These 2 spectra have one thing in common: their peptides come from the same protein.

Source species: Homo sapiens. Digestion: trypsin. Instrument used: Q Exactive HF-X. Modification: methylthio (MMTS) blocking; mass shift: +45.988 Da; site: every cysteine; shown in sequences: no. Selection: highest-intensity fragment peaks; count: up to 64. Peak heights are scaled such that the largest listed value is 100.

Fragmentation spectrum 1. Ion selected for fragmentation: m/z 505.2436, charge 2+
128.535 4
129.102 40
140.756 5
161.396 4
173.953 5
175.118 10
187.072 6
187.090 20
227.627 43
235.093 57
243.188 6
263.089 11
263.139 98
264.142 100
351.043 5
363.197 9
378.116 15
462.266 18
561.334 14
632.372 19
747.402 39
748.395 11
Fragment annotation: 235.093 a2, 747.402 y7, 632.372 y6, 462.266 y4, 378.116 b3, 561.334 y5, 263.089 b2, 175.118 y1, 363.197 y3
Hits:
- CLDAVVSTR, probability 99%

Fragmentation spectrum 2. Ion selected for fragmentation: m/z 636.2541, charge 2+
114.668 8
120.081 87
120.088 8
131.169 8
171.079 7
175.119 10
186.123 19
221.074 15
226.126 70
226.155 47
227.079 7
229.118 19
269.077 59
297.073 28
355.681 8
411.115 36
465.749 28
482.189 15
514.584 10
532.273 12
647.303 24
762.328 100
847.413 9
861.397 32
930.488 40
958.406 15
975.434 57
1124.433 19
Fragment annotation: 762.328 y6, 120.081 imm(F), 269.077 a2, 975.434 y8, 411.115 b3, 861.397 y7, 297.073 b2, 647.303 y5, 1124.433 y9, 958.406 y8-NH3, 532.273 y4, 175.119 y1
Hits:
- FCNVDDDELR, probability 99%

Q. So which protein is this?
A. Cullin-associated NEDD8-dissociated protein 1 (CAND1, Q86VP6).

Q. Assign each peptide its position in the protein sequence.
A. FCNVDDDELR (263-272), CLDAVVSTR (356-364).

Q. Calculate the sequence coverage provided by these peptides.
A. 19 of 1230 amino acid residues (2%).